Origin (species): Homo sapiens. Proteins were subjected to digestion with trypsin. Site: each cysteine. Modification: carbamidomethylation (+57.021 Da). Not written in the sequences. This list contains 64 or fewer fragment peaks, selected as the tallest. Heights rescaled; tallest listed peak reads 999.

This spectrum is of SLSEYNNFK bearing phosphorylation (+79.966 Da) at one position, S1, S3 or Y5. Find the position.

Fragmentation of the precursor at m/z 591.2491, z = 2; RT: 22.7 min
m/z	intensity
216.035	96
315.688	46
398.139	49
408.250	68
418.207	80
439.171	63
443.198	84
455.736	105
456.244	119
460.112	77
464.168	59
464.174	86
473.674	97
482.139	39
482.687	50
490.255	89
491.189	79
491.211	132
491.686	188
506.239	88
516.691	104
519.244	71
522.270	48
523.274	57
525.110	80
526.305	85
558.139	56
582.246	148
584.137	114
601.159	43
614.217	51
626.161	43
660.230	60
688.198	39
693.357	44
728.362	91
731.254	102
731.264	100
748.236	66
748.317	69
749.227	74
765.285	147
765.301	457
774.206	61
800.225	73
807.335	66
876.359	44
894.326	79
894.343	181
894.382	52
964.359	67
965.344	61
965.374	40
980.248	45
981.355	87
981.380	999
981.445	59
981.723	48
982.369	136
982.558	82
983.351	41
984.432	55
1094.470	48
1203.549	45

Y5 accounts for y5 at 765.301 and y6 at 894.343, which S3 cannot do. Modification at Y5 explains y5 at 765.301, y6 at 894.343 and y7 at 981.380; modification at S1 does not. The peptide is SLSEY[Phospho]NNFK; the site is Y5.

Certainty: very high, 99%
Annotation: 460.112 int(SEY[Phospho]) | 491.189 y7²⁺ | 522.270 y4 | 582.246 precursor-H2O²⁺ | 660.230 b5 | 765.301 y5 | 894.343 y6 | 981.380 y7 | 1094.470 y8